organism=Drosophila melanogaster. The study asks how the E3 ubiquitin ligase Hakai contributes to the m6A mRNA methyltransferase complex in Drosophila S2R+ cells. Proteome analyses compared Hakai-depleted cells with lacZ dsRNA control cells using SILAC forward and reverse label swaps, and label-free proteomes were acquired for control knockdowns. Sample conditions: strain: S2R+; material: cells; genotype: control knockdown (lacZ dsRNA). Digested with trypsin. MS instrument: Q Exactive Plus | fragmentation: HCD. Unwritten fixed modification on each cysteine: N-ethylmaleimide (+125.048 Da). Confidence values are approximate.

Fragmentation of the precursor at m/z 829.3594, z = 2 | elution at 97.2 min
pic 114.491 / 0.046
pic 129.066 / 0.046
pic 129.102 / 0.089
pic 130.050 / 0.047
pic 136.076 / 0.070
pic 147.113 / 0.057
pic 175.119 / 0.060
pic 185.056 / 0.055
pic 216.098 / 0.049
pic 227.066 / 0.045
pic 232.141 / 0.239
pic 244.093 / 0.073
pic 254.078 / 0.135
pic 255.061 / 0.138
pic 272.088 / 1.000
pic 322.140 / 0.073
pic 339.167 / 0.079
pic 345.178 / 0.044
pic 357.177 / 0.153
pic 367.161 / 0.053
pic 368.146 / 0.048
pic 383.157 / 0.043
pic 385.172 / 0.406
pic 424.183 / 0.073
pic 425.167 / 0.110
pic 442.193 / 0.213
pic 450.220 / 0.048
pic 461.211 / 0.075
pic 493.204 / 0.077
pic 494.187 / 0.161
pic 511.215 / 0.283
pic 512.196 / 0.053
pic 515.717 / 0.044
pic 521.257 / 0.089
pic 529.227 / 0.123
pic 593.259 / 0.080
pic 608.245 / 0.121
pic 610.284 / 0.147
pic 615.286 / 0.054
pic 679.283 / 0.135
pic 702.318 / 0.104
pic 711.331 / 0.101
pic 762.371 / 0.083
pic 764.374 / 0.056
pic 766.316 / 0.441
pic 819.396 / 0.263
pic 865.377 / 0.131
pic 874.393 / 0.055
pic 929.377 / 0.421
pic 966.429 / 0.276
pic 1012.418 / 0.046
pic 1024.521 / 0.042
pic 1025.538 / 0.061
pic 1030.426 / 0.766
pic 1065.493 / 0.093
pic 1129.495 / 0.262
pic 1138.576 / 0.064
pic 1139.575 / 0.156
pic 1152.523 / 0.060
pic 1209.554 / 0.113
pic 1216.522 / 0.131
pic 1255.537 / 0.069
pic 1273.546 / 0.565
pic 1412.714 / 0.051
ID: [Acetyl]-DNLGSVTYSAM[Oxidation]NDGR (uncertain, 45%)
Ions assigned: 130.050: a1, 136.076: Imm-Y, 175.119: y1, 232.141: y2, 244.093: a2, 254.078: b2-H2O, 255.061: b2-NH3, 272.088: b2, 322.140: YSA internal, 345.178: GSVT internal, 357.177: a3, 367.161: b3-H2O, 368.146: b3-NH3, 385.172: b3, 424.183: b4-H2O, 425.167: b4-NH3, 442.193: b4, 461.211: y4, 511.215: b5-H2O, 512.196: b5-NH3, 515.717: y9^2+, 529.227: b5, 608.245: y5, 610.284: b6-H2O, 615.286: y6-CH4SO, 679.283: y6, 702.318: y7-CH4SO, 711.331: b7-H2O, 766.316: y7, 865.377: y8-CH4SO, 874.393: b8-H2O, 929.377: y8, 966.429: y9-CH4SO, 1012.418: y9-H2O, 1030.426: y9, 1065.493: y10-CH4SO, 1129.495: y10, 1152.523: y11-CH4SO, 1209.554: y12-CH4SO, 1216.522: y11, 1255.537: y12-H2O, 1273.546: y12